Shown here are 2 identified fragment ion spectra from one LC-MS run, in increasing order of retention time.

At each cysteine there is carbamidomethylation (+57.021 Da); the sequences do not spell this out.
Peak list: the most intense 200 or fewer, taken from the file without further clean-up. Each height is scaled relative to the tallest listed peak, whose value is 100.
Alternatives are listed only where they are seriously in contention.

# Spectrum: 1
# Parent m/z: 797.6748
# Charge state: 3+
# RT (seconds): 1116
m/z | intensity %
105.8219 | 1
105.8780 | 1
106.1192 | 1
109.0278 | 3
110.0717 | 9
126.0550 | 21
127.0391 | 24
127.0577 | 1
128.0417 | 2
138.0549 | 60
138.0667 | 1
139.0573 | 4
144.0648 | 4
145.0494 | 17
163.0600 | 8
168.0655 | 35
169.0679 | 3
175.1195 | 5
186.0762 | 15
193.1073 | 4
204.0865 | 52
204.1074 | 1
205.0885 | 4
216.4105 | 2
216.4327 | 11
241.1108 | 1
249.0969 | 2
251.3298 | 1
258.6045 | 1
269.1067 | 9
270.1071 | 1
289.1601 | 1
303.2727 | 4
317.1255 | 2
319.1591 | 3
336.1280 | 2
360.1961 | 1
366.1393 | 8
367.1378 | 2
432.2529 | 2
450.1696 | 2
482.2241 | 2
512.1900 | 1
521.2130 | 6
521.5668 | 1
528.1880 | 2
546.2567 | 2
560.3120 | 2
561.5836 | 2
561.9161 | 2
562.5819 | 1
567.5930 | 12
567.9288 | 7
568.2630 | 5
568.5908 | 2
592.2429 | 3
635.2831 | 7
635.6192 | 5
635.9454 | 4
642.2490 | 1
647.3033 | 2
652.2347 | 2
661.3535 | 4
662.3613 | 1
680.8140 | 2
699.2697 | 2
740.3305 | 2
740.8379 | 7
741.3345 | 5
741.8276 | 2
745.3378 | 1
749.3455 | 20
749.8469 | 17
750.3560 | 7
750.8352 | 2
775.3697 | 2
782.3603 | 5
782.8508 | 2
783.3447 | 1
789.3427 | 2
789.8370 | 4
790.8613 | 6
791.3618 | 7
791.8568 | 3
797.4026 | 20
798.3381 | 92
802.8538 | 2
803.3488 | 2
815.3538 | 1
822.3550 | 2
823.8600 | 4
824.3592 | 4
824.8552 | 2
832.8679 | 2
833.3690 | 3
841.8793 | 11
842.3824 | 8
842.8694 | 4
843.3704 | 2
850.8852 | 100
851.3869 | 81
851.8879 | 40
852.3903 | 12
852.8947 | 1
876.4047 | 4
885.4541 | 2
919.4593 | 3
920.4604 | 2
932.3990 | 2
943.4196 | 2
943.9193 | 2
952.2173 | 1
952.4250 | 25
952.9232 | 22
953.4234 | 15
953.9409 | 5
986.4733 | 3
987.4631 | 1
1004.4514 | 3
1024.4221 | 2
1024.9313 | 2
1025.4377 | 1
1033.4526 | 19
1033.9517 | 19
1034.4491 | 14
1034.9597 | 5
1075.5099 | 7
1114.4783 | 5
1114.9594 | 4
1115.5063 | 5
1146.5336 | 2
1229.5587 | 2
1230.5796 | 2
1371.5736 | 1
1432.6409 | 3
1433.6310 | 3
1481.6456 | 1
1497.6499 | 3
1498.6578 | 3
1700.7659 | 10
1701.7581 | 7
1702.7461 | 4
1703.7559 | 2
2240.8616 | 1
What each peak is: 175.12 -> y1 +R, 432.25 -> y4 +GSL, 560.31 -> y5 +Q, 661.35 -> y6 +T, 885.45 -> y8 +SH, 680.81 -> y12++, 269.11 -> b2 +HM, 512.19 -> b4 +NE, 241.11 -> a2, 138.05 -> HexNAc fragment, 144.06 -> HexNAc fragment, 168.07 -> HexNAc-2H2O, 186.08 -> HexNAc-H2O, 204.09 -> HexNAc, 366.14 -> HexHexNAc, 528.19 -> Hex2HexNAc, 567.59 -> Y1+++, 635.28 -> Y2+++, 749.35 -> Y0++, 850.89 -> Y1++, 952.43 -> Y2++, 1033.45 -> Y3++, 1114.48 -> Y4++, 1700.77 -> Y1, 110.07 -> immonium H, 139.06 -> HexNAc fragment M+1, 169.07 -> HexNAc-2H2O M+1, 205.09 -> HexNAc M+1, 270.11 -> b2 M+1, 567.93 -> Y1+++ M+1, 568.26 -> Y1+++ M+2, 635.62 -> Y2+++ M+1, 662.36 -> y6 M+1, 749.85 -> Y0++ M+1, 851.39 -> Y1++ M+1, 851.89 -> Y1++ M+2, 852.39 -> Y1++ M+3, 952.92 -> Y2++ M+1, 953.42 -> Y2++ M+2, 1033.95 -> Y3++ M+1, 1034.45 -> Y3++ M+2, 1034.96 -> Y3++ M+3, 1701.76 -> Y1 M+1
Proposed peptide: HMNETSHTQGSLR plus an N-glycan near 892 Da; its composition is open, taking the precursor as the M+1 isotope peak, probability 90%

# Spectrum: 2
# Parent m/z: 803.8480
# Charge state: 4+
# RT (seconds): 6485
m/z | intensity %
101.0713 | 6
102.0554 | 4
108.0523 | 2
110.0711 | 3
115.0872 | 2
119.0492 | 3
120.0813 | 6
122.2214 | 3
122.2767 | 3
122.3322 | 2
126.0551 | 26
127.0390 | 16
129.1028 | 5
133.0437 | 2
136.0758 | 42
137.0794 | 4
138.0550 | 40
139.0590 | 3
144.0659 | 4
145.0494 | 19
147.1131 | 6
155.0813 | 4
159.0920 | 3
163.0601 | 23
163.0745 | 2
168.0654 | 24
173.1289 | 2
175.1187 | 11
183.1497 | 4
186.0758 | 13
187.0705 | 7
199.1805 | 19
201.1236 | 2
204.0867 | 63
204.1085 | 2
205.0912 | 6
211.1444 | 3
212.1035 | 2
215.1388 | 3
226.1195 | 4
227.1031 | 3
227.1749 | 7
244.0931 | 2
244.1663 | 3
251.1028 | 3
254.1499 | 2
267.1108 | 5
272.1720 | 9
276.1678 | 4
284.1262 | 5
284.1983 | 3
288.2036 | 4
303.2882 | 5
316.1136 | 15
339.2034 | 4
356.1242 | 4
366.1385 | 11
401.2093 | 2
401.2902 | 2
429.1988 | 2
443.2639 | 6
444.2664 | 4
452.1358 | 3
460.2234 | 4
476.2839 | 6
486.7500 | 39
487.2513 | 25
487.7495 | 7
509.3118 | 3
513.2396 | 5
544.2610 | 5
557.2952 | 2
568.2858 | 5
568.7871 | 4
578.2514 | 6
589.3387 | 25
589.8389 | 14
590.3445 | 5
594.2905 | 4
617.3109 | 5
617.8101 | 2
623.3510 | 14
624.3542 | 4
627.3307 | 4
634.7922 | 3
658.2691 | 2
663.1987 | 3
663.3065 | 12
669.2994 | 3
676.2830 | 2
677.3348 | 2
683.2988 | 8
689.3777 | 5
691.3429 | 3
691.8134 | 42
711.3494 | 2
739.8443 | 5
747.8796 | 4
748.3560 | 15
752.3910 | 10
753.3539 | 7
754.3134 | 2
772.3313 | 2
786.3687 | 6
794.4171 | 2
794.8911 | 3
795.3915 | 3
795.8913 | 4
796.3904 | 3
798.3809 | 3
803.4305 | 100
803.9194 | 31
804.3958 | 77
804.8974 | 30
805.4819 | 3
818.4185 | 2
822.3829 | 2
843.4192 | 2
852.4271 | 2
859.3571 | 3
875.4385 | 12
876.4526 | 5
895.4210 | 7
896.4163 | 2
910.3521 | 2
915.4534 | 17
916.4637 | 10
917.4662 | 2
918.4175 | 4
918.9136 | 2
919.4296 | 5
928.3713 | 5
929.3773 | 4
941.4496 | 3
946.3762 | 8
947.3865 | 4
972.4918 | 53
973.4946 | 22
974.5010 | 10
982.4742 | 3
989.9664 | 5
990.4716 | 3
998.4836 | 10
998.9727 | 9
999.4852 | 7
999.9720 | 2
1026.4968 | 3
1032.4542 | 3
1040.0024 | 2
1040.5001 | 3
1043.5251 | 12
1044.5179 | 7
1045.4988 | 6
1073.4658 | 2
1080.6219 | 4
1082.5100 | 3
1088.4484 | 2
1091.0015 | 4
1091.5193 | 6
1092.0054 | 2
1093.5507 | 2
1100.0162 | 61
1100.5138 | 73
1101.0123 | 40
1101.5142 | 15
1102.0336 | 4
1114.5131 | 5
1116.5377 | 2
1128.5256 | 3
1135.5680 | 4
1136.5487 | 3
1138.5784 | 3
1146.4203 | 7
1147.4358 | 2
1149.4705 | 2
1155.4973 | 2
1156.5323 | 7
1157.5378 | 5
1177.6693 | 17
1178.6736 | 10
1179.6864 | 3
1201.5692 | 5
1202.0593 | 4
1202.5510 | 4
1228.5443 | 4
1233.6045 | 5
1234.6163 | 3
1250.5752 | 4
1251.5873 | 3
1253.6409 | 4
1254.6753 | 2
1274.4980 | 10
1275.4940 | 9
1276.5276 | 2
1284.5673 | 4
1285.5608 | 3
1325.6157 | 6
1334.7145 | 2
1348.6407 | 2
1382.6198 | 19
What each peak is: 175.12 -> y1 +R, 276.17 -> y2 +T, 476.28 -> y4 +SL, 623.35 -> y5 +F, 752.39 -> y6 +E, 915.45 -> y7 +Y, 1043.53 -> y8 +Q, 1253.64 -> y10 +PI, 627.33 -> y10++, 267.11 -> b2 +HE, 138.06 -> HexNAc fragment, 144.07 -> HexNAc fragment, 168.07 -> HexNAc-2H2O, 186.08 -> HexNAc-H2O, 204.09 -> HexNAc, 366.14 -> HexHexNAc, 998.48 -> Y0++, 1100.02 -> Y1++, 1201.57 -> Y2++, 339.20 -> internal PIQ, 101.07 -> immonium Q, 102.06 -> immonium E, 110.07 -> immonium H, 120.08 -> immonium F, 136.08 -> immonium Y, 137.08 -> immonium Y M+1, 139.06 -> HexNAc fragment M+1, 205.09 -> HexNAc M+1, 624.35 -> y5 M+1, 916.46 -> y7 M+1, 917.47 -> y7 M+2, 1100.51 -> Y1++ M+1, 1101.01 -> Y1++ M+2, 1101.51 -> Y1++ M+3
Proposed peptide: HEN(HexNAc2Hex5)TSSSPIQYEFSLTR, probability 90%
Error: +2.1 ppm
Protein: Thy-1 membrane glycoprotein (THY1, P04216)

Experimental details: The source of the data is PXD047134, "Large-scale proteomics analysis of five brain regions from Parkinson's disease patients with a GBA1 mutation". Derived from Homo sapiens. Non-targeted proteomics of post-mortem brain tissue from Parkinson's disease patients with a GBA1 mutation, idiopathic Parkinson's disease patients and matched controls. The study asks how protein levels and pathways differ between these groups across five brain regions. Sample conditions: material: brain tissue; clinical group: idiopathic Parkinson's disease. Digested with trypsin. Spectra were acquired by HCD fragmentation; the instrument was Q Exactive HF.